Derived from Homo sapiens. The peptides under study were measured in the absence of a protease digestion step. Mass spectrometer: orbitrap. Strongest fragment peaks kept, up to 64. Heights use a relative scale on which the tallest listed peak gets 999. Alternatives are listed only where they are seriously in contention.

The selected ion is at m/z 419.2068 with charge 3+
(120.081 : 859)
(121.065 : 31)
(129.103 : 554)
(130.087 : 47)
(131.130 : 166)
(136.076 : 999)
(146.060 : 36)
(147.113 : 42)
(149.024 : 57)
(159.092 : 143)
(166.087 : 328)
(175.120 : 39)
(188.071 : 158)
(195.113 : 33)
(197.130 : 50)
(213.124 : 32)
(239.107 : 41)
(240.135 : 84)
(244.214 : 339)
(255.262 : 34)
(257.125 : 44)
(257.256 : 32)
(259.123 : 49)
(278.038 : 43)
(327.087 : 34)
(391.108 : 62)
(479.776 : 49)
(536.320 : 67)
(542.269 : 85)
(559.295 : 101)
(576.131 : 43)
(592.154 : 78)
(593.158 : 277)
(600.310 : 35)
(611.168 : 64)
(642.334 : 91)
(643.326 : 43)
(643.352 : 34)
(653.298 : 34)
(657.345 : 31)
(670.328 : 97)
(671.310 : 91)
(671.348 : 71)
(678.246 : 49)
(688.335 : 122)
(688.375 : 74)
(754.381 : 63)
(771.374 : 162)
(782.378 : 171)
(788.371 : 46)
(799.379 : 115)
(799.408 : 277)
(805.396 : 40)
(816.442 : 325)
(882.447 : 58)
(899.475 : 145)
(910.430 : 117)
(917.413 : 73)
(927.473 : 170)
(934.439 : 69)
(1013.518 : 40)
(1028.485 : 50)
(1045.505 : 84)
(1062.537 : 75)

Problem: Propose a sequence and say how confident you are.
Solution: KEADRAQQYF
Match confidence: 99%

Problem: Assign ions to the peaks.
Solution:
- 166.09: y1
- 600.31: b5
- 671.35: b6
- 799.41: b7
- 927.47: b8
- 240.14: b2-H2O
- 782.38: b7-NH3
- 910.43: b8-NH3
- 643.35: a6
- 899.48: a8
- 120.08: immonium F
- 136.08: immonium Y

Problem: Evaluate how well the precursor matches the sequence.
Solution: The calculated m/z is 419.2070, so the error is -0.6 ppm.

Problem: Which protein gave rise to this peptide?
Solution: Formin-binding protein 1 (FNBP1, Q96RU3), residues 146 to 155.

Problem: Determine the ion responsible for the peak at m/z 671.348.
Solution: m/z 671.348, ion b6, the first 6 residues (KEADRA), charge 1+.

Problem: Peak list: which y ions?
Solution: y1.